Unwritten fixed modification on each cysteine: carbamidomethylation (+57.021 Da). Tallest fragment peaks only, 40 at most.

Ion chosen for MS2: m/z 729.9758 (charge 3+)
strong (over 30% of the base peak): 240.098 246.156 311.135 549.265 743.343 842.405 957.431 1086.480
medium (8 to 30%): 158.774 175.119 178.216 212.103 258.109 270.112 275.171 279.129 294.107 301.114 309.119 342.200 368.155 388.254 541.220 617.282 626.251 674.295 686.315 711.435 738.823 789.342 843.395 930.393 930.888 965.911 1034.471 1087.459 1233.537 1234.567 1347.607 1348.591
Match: none found
Measured neutral mass: 2186.906 Da

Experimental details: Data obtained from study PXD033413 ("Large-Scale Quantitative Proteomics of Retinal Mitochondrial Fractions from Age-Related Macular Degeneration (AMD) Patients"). Organism(s): Homo sapiens. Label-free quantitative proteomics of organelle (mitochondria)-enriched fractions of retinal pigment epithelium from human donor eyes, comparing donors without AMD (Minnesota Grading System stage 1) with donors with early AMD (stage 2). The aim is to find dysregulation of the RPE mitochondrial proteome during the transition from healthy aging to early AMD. Experimental condition: material: retinal pigment epithelium, organelle-enriched fraction; clinical group: no AMD (Minnesota Grading System stage 1). For digestion, trypsin was used. MS instrument: Orbitrap Fusion Lumos.